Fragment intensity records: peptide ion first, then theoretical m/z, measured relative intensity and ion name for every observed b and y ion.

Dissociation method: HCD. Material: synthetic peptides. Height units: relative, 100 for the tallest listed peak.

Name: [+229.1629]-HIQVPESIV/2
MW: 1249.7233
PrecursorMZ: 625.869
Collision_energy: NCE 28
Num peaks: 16
118.086 1 y(1)
231.170 10 y(2)
318.202 3 y(3)
354.224 25 b(4) 2+
367.229 3 b(1)
402.750 7 b(5) 2+
467.271 31 b(6) 2+
480.313 8 b(2)
510.787 53 b(7) 2+
544.298 40 y(5)
567.329 3 b(8) 2+
608.372 25 b(3)
643.366 2 y(6)
707.440 100 b(4)
933.536 7 b(6)
1020.568 10 b(7)

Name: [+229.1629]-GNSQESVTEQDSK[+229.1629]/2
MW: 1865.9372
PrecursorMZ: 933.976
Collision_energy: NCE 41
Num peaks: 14
287.192 17 b(1)
376.276 26 y(1)
401.235 18 b(2)
463.308 100 y(2)
488.267 17 b(3)
578.335 13 y(3)
616.325 28 b(4)
706.393 17 y(4)
745.368 35 b(5)
832.400 39 b(6)
835.436 12 y(5)
931.468 17 b(7)
936.484 17 y(6)
1404.644 11 b(11)

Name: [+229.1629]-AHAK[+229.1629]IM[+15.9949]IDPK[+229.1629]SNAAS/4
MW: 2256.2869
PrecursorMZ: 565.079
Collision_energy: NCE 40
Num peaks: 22
106.050 14 y(1)
177.087 11 y(2)
219.637 21 b(2) 2+
255.155 12 b(3) 2+
289.525 57 b(4) 3+
301.207 19 b(1)
327.220 61 b(5) 3+
376.232 100 b(6) 3+
413.926 12 b(7) 3+
433.784 76 b(4) 2+
438.266 23 b(2)
452.269 95 b(8) 3+
490.326 56 b(5) 2+
509.303 9 b(3)
563.844 35 b(6) 2+
603.706 14 b(10) 3+
620.386 7 b(7) 2+
632.716 6 b(11) 3+
670.731 22 b(12) 3+
677.899 47 b(8) 2+
694.410 8 b(13) 3+
903.510 15 y(7)